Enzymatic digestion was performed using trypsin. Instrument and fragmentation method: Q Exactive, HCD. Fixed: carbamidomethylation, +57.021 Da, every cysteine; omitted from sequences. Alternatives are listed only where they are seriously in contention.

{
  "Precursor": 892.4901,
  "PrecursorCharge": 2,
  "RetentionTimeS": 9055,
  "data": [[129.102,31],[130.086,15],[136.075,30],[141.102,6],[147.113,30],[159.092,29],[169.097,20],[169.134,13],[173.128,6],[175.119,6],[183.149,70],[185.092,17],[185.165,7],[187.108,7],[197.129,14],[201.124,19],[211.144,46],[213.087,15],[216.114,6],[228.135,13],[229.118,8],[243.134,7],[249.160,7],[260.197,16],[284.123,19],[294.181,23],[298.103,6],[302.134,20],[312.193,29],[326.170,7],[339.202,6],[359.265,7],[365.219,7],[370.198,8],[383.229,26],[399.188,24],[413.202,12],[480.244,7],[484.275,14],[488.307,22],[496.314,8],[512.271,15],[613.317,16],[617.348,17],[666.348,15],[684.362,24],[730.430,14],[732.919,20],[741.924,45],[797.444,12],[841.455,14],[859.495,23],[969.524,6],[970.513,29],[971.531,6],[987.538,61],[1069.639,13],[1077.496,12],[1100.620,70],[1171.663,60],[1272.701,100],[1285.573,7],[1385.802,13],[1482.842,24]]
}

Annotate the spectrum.
147.113 -> y1 +K | 260.197 -> y2 +L | 359.265 -> y3 +V | 488.307 -> y4 +E | 617.348 -> y5 +E | 730.430 -> y6 +L | 987.538 -> y8 +QE | 1100.620 -> y9 +I | 1171.663 -> y10 +A | 1272.701 -> y11 +T | 1385.802 -> y12 +I | 1482.842 -> y13 +P | 741.924 -> y13²⁺ | 187.108 -> b2 +VS | 302.134 -> b3 +D | 399.188 -> b4 +P | 512.271 -> b5 +I | 613.317 -> b6 +T | 684.362 -> b7 +A | 797.444 -> b8 +I | 129.102 -> y1-H2O | 130.086 -> y1-NH3 | 969.524 -> y8-H2O | 970.513 -> y8-NH3 | 732.919 -> y13-H2O²⁺ | 169.097 -> b2-H2O | 284.123 -> b3-H2O | 666.348 -> b7-H2O | 484.275 -> a5 | 183.149 -> int. PI-CO | 185.092 -> int. DP-CO | 201.124 -> int. EV-CO | 211.144 -> int. PI | 213.087 -> int. DP | 229.118 -> int. EV | 243.134 -> int. EL | 294.181 -> int. PIT-H2O | 312.193 -> int. PIT | 326.170 -> int. DPI | 383.229 -> int. PITA | 413.202 -> int. SDPI | 496.314 -> int. PITAI

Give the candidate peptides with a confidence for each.
VSDPITAIQELEEVLK
Match probability: 99%
Other contenders: none found

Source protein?
Acyl-CoA dehydrogenase family member 10 (NEMVEDRAFT_v1g102677, A7S305), residues 201 to 216.

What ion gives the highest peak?
The ion at m/z 1272.701 is y11, corresponding to the last 11 residues (TAIQELEEVLK), charge 1+.